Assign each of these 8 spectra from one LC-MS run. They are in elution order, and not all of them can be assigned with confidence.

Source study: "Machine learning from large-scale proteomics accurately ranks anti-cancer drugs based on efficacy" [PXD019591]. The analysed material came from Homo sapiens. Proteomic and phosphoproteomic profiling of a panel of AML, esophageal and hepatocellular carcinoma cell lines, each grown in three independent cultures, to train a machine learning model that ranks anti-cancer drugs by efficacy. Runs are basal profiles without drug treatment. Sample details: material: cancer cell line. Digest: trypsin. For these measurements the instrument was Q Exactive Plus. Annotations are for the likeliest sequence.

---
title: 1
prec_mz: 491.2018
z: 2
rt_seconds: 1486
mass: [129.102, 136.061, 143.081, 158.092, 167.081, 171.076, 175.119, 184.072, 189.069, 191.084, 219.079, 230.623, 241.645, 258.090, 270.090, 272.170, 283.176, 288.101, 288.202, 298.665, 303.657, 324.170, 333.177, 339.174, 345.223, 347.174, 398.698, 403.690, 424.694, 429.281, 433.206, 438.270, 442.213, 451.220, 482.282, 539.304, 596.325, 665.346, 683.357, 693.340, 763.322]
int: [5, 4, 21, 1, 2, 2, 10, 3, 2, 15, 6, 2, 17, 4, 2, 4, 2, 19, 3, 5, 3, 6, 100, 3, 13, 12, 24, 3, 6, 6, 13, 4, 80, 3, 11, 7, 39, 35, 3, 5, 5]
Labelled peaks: {"y1": 175.119, "y2": 288.202, "y3": 345.223, "y4": 482.282, "y4 2+": 241.645, "y5": 539.304, "y6": 596.325, "y6 2+": 298.665, "y7": 763.322, "b2": 219.079, "y1-NH3": 158.092, "y7-H3PO4": 665.346, "y7-H3PO4 2+": 333.177, "y8-H3PO4 2+": 398.698, "b3-H3PO4": 288.101, "a2": 191.084, "precursor-H3PO4 2+": 442.213}
Leading candidate: SMS[Phospho]GGHGLR
Confidence in the match: firm
Alternatives: none in contention
Modified residues: phosphorylation on S3
Bonds covered: 7 of 8
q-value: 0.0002

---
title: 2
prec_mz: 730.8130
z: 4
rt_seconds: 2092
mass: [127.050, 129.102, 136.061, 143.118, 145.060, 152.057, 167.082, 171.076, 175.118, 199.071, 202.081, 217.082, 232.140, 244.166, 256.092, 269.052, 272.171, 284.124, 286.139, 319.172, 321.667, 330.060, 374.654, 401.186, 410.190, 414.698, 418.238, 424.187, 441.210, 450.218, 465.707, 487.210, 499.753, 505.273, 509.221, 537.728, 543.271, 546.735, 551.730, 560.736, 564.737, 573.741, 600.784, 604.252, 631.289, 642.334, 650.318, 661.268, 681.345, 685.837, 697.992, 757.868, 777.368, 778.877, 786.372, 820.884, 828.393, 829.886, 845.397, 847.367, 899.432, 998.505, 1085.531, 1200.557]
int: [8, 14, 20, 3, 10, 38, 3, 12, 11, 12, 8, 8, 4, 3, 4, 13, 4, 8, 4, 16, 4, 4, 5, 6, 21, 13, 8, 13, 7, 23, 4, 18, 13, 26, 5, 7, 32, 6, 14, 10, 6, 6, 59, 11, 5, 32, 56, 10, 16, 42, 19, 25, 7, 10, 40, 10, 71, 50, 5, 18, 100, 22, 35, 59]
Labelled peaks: {"y1": 175.118, "y2": 232.140, "y3": 319.172, "y4": 418.238, "y5": 505.273, "y6": 642.334, "y6 2+": 321.667, "y8": 828.393, "y8 2+": 414.698, "y9": 899.432, "y9 2+": 450.218, "y10": 998.505, "y10 2+": 499.753, "y11": 1085.531, "y11 2+": 543.271, "y12": 1200.557, "y12 2+": 600.784, "y13 2+": 650.318, "y14 2+": 685.837, "y16 2+": 757.868, "y17 2+": 786.372, "y18 2+": 829.886, "b2": 269.052, "y9-H2O 2+": 441.210, "y17-H2O 2+": 777.368, "y18-H2O 2+": 820.884, "b2-H3PO4": 171.076, "GS-H2O internal": 127.050, "GS internal": 145.060, "SE-H2O internal": 199.071, "GGS internal": 202.081, "SE internal": 217.082, "PAD internal": 284.124, "AVD internal": 286.139}
Leading candidate: TS[Phospho]PADHGGSVGSESGGSAVDSVAGEHSVSGR
Confidence in the match: fair
Alternatives: TSPADHGGS[Phospho]VGSESGGSAVDSVAGEHSVSGR - speculative

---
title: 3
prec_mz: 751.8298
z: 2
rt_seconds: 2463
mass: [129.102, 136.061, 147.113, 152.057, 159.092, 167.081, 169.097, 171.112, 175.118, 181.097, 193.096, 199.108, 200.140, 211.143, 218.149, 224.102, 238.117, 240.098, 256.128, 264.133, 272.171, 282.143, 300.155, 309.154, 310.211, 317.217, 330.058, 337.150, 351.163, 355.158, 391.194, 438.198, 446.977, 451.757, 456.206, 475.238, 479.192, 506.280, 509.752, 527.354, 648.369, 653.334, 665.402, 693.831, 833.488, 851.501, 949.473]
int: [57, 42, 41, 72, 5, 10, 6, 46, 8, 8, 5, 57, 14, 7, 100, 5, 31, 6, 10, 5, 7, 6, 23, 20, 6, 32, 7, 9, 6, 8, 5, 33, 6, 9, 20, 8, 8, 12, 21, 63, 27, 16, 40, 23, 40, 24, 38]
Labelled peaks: {"y1": 147.113, "y2": 218.149, "y3": 317.217, "y5": 527.354, "y7 2+": 391.194, "y9": 949.473, "y9 2+": 475.238, "b2": 199.108, "b3": 300.155, "y1-H2O": 129.102, "y2-H2O": 200.140, "y9-H3PO4": 851.501, "y10-H3PO4 2+": 509.752, "b2-H2O": 181.097, "b3-H2O": 282.143, "b5-H3PO4": 456.206, "a2": 171.112, "PA internal": 169.097, "PL internal": 211.143, "PAS-H2O internal": 238.117, "PAS internal": 256.128, "PLV internal": 310.211}
Leading candidate: TPTSS[Phospho]PASS[Phospho]PLVAK
Confidence in the match: fair
Alternatives: TPTSS[Phospho]PAS[Phospho]SPLVAK - speculative

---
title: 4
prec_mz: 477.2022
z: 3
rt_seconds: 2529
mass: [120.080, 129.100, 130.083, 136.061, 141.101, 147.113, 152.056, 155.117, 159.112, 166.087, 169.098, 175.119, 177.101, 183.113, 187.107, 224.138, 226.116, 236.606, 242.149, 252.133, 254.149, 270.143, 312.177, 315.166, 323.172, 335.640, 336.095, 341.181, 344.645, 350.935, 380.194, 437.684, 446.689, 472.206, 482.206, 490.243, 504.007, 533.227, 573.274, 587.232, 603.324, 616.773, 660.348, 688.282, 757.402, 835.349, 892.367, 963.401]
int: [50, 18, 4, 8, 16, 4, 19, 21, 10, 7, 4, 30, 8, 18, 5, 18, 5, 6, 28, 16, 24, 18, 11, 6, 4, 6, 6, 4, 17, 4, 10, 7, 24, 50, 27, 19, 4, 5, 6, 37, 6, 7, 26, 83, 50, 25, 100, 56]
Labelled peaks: {"y1": 175.119, "y2": 312.177, "y3": 472.206, "y3 2+": 236.606, "y4": 587.232, "y5": 688.282, "y5 2+": 344.645, "y6": 835.349, "y7": 892.367, "y7 2+": 446.689, "y8": 963.401, "y8 2+": 482.206, "b2": 187.107, "y5-H2O 2+": 335.640, "y7-H2O 2+": 437.684, "y11-H3PO4 2+": 616.773, "b2-H2O": 169.098, "b3-H2O": 336.095, "a2": 159.112, "LAG internal": 242.149, "F immonium": 120.080}
Leading candidate: VSS[Phospho]LAGFTDC[Carbamidomethyl]HR
Confidence in the match: fair
Alternatives: VS[Phospho]SLAGFTDC[Carbamidomethyl]HR - speculative

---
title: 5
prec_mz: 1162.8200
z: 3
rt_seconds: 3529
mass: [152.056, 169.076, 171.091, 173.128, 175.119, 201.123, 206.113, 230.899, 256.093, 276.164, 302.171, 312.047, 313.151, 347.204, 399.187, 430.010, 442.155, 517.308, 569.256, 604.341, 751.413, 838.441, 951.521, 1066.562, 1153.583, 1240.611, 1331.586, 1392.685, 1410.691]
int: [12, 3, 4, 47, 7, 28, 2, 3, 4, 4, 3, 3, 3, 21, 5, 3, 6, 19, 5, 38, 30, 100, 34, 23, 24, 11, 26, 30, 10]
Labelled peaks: {"y1": 175.119, "y2": 276.164, "y3": 347.204, "y5": 517.308, "y6": 604.341, "y7": 751.413, "y8": 838.441, "y9": 951.521, "y10": 1066.562, "y11": 1153.583, "y12": 1240.611, "b2": 201.123, "b3": 302.171, "y14-H3PO4": 1410.691, "b4-H2O": 399.187, "a2": 173.128, "PSQ internal": 313.151}
Leading candidate: SLTDPSQES[Phospho]HTEAISDAETS[Phospho]SSDISFSGIATR
Confidence in the match: speculative
Alternatives: SLTDPS[Phospho]QESHTEAISDAETS[Phospho]SSDISFSGIATR - speculative; SLTDPSQESHTEAIS[Phospho]DAETS[Phospho]SSDISFSGIATR - speculative; SLTDPSQES[Phospho]HTEAISDAET[Phospho]SSSDISFSGIATR - speculative

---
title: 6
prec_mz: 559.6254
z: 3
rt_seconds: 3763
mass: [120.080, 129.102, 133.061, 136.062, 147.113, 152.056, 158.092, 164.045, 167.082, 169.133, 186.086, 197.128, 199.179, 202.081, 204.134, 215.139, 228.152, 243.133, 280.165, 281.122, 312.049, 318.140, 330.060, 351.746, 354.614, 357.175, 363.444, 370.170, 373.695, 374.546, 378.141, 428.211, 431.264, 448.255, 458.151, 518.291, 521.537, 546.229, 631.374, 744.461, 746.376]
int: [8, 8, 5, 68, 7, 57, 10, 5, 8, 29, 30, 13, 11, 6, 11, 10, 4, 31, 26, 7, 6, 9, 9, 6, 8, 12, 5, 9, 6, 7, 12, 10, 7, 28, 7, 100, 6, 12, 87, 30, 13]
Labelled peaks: {"y1": 147.113, "y2": 204.134, "y4": 431.264, "y5": 518.291, "y6": 631.374, "y7": 744.461, "b3": 378.141, "y1-H2O": 129.102, "b2-H3PO4": 167.082, "b3-H3PO4": 280.165, "b5-H2O": 546.229, "VP-CO internal": 169.133, "VP internal": 197.128, "SN internal": 202.081, "PGGSA internal": 370.170}
Leading candidate: S[Phospho]PISVPGGSALISNLGK
Confidence in the match: firm
Alternatives: none in contention
Modified residues: phosphorylation on S1
Bonds covered: 7 of 16
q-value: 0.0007

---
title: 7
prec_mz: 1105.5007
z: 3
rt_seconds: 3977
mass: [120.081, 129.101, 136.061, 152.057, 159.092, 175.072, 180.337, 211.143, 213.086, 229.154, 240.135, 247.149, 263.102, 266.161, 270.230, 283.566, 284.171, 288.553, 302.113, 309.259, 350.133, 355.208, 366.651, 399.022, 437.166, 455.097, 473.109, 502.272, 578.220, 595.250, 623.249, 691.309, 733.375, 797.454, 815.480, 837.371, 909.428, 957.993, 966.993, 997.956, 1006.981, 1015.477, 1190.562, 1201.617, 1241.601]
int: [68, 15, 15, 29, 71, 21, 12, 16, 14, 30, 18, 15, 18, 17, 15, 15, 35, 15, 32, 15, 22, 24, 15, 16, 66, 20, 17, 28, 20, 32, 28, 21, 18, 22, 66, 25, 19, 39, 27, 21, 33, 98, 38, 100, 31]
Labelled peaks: {"y2": 284.171, "y3": 355.208, "y4": 502.272, "y7": 815.480, "y11": 1201.617, "b2": 175.072, "b4": 437.166, "b5": 623.249, "b7": 837.371, "y1-H2O": 129.101, "y2-H2O": 266.161, "y7-H2O": 797.454, "y18-H3PO4 2+": 966.993, "y18-H2O 2+": 1006.981, "y23-H3PO4 2+": 1190.562, "a5": 595.250, "PL internal": 211.143, "DP internal": 213.086, "FD internal": 263.102, "DW internal": 302.113, "SFD internal": 350.133, "F immonium": 120.081, "W immonium": 159.092}
Leading candidate: SSFDWLTGSSTDPLVDHTS[Phospho]PSSDSLLFAHK
Confidence in the match: fair
Alternatives: SSFDWLTGSSTDPLVDHT[Phospho]SPSSDSLLFAHK - speculative

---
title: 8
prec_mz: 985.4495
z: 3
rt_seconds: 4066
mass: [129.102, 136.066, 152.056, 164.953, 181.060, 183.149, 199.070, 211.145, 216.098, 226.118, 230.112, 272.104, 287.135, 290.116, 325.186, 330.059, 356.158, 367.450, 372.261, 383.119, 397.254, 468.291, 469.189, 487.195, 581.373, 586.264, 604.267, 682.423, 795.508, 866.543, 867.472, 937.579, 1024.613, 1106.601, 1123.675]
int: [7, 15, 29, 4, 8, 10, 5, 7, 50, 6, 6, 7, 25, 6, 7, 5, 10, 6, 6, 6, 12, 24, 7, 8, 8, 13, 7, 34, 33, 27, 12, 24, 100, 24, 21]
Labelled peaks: {"y3": 397.254, "y4": 468.291, "y5": 581.373, "y6": 682.423, "y7": 795.508, "y8": 866.543, "y9": 937.579, "y10": 1024.613, "y11": 1123.675, "b2": 216.098, "b3": 287.135, "y1-H2O": 129.102, "b2-NH3": 199.070, "b4-H2O": 356.158, "b5-H2O": 487.195, "b6-H2O": 586.264, "SAA internal": 230.112, "ASM-H2O internal": 272.104, "ASM internal": 290.116}
Leading candidate: SQASMVINS[Phospho]DTDDEEEVSAALTLAHLK
Confidence in the match: tentative
Alternatives: SQASMVINSDT[Phospho]DDEEEVSAALTLAHLK - speculative; SQAS[Phospho]MVINSDTDDEEEVSAALTLAHLK - speculative